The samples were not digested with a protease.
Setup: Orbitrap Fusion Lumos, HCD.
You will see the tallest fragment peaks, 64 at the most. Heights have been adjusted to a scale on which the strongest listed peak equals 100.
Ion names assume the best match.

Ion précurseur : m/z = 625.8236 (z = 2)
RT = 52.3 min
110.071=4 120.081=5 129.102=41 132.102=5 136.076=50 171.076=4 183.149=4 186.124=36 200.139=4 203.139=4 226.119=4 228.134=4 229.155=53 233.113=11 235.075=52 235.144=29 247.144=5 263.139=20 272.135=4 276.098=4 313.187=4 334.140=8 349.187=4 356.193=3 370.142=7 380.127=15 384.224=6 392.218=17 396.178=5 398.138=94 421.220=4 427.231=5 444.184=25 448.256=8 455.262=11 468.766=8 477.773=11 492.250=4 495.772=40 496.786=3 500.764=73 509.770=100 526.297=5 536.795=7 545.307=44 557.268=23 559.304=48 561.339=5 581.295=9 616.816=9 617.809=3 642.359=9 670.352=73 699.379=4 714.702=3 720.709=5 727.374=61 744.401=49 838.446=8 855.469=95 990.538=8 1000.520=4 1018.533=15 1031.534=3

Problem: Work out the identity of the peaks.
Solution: 233.11 is y_2 | 396.18 is y_3 | 581.30 is y_5 | 272.14 is b_2 | 444.18 is b_4 | 557.27 is b_5 | 670.35 is b_6 | 727.37 is b_7 | 855.47 is b_8 | 1018.53 is b_9 | 509.77 is b_9^2+ | 559.30 is b_10^2+ | 838.45 is b_8-17 | 1000.52 is b_9-18 | 500.76 is b_9-18^2+ | 642.36 is a_6 | 699.38 is a_7 | 990.54 is a_9 | 616.82 is prec-18^2+ | 186.12 is internal-GK | 235.14 is internal-YV-28 | 263.14 is internal-YV | 349.19 is internal-GKY | 448.26 is internal-GKYV | 136.08 is immonium Y

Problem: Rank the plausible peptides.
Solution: RDGDILGKYVD
ID confidence: very strong
Other contenders: none in contention

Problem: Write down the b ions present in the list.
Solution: b2, b4, b5, b6, b7, b8, b9 and b10.